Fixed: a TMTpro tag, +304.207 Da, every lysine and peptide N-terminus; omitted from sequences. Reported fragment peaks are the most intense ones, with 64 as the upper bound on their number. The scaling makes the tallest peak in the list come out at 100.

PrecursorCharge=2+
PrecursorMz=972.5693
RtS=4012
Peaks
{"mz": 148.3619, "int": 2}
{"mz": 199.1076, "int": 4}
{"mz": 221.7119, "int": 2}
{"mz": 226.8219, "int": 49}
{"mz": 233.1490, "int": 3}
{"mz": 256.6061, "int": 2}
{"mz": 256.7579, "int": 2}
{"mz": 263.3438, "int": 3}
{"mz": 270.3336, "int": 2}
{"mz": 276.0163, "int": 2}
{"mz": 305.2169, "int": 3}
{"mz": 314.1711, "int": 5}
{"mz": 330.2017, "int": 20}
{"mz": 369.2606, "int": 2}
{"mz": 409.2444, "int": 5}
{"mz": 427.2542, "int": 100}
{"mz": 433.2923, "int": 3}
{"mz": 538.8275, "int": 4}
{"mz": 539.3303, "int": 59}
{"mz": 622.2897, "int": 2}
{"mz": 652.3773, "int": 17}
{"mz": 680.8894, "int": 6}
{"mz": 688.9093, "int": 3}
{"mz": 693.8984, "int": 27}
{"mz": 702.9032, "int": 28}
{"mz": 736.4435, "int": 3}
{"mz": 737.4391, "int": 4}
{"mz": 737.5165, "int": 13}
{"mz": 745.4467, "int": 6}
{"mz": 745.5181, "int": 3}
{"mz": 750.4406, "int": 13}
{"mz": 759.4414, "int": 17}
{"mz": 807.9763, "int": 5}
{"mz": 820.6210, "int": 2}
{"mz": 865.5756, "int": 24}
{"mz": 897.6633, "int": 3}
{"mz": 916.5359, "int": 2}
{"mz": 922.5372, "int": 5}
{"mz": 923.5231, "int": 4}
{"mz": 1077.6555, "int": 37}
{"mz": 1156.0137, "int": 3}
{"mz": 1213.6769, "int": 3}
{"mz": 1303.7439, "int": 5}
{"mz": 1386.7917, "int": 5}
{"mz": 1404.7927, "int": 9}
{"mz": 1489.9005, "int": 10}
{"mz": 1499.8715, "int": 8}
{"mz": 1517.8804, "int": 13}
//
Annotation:
199.1076,internal PT
233.1490,y2+
330.2017,y3+
409.2444,y4-H2O+
427.2542,y4+
652.3773,b6++
693.8984,b7-H2O++
702.9032,b7++
737.5165,b1+
750.4406,b8-H2O++
759.4414,b8++
807.9763,b9++
865.5756,b2+
1077.6555,b4+
1303.7439,b6+
1386.7917,b7-H2O+
1404.7927,b7+
1499.8715,b8-H2O+
1517.8804,b8+
Rank 1: KQPDPETLPPTL
Confidence: near certain, 99%
Elemental formula: C76[13C]14H148N16[15N]4O26
Calculated mass: 1943.1225 Da
Matched intensity: 64%
Bond coverage: 8 of 11
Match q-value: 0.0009
Neutral mass: 1943.124 Da
Order not shown by the fragments: P3-D4, P5-E6, T11-L12

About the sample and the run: Digestion enzyme: trypsin. The spectra were recorded on Orbitrap Fusion Lumos.